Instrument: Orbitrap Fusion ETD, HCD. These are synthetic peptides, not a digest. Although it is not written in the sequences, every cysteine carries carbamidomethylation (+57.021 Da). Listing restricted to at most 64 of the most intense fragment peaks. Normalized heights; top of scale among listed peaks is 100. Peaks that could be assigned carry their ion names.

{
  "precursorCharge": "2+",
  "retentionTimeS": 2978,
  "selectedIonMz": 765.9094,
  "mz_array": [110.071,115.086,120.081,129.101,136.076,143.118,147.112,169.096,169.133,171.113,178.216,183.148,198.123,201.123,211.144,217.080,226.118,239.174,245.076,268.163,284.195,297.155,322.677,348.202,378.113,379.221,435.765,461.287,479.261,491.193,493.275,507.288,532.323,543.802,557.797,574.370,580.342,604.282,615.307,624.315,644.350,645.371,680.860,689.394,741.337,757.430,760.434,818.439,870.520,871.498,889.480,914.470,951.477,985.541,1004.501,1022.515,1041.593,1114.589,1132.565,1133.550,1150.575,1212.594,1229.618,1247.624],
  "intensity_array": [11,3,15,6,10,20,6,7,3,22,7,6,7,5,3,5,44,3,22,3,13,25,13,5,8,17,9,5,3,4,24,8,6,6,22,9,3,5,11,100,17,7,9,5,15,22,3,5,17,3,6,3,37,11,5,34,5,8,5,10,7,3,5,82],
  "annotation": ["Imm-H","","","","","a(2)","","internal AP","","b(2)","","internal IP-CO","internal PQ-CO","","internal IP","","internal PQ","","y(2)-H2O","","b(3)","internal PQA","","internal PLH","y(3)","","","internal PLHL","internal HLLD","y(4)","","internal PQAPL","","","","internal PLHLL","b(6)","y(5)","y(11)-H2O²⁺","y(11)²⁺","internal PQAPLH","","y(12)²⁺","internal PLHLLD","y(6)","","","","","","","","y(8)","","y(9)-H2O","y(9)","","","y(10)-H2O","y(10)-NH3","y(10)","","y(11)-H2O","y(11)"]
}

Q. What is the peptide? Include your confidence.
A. GIIPQAPLHLLDED [secure]

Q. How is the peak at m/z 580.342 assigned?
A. At m/z 580.342: b(6), corresponding to the first 6 residues (GIIPQA), charge 1+.

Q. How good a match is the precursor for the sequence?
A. Referenced to the computed m/z of 765.9118, the error is -3.1 ppm.